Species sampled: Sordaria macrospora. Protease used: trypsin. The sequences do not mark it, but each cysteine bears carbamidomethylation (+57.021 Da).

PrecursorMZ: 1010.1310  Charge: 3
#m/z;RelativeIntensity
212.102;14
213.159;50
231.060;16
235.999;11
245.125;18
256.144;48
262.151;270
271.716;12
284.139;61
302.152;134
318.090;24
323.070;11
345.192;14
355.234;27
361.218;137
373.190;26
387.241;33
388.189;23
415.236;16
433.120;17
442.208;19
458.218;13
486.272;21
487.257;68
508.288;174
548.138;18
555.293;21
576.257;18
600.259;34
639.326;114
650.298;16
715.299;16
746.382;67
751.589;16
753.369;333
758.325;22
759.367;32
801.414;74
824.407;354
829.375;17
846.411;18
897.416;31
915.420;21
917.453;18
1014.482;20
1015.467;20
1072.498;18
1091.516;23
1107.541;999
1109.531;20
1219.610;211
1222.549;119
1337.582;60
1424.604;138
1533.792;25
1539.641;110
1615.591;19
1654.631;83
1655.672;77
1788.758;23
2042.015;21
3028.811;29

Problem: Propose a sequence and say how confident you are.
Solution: MGLIASADSSVGTALDDSDDPWANMFVSR, very strong, 99%

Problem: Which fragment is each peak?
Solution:
y9 1107.541
y7 824.407
y6 753.369
y2 262.151
y4 508.288
y12 1424.604
y3 361.218
b3 302.152
y10 1222.549
y5 639.326
y13 1539.641
b3-H2O 284.139
y11 1337.582
internal PWANM 600.259
a4 387.241
b8 759.367
internal GLIA 355.234
internal DDS 318.090
b10-H2O 915.420
b5 486.272
b6-H2O 555.293
b11-H2O 1014.482
b9 846.411
y2-NH3 245.125
internal DDSD 433.120
internal DD 231.060
b4 415.236

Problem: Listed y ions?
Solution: y2, y3, y4, y5, y6, y7, y9, y10, y11, y12 and y13.

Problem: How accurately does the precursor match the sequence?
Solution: Error +4.0 ppm vs. calculated m/z 1010.1269.

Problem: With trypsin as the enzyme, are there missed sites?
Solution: It has none.